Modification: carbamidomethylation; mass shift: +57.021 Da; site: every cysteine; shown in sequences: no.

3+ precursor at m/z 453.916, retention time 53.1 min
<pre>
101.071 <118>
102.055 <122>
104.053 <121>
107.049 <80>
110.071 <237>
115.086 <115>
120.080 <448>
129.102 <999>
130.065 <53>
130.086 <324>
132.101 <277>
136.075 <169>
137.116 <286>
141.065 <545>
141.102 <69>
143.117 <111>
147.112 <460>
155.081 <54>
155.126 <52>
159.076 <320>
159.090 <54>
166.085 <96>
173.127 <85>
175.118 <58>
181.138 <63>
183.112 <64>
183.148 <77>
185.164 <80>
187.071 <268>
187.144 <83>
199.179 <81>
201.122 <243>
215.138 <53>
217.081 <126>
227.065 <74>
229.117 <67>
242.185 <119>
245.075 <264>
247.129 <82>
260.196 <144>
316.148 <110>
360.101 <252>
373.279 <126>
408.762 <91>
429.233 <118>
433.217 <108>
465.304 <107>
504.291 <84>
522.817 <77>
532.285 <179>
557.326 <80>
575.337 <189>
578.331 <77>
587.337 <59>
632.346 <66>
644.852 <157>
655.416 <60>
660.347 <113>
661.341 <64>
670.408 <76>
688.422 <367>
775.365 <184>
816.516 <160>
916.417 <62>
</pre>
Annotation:
- y1, 147.112
- y2, 260.196
- y3, 373.279
- y3 2+, 187.144
- y5, 575.337
- y6, 688.422
- y7, 816.516
- y7 2+, 408.762
- y8 2+, 465.304
- y9 2+, 522.817
- y10 2+, 587.337
- y11 2+, 644.852
- b2, 187.071
- y1-H2O, 129.102
- y1-NH3, 130.086
- y2-H2O, 242.185
- y5-H2O, 557.326
- y6-H2O, 670.408
- y10-H2O 2+, 578.331
- a2, 159.076
- internal LSD, 316.148
- internal DED, 360.101
- internal LSDL, 429.233
- imm. E, 102.055
Proposed sequence: ADEDLKLSDLLK (0.99)
Mods: none
Elemental formula: C59H102N14O22
Calculated mass: 1358.7293 Da
From protein: Sorting nexin-6 (SNX6, Q9UNH7)
Location: 286-297
Protein's organism: Homo sapiens

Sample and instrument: In terms of species, the sample is from Homo sapiens. The sample: material: cell lysate; method: SILAC, Q Exactive; silac pair: MCF-10A vs MCF-7. MS/MS fragmentation: HCD.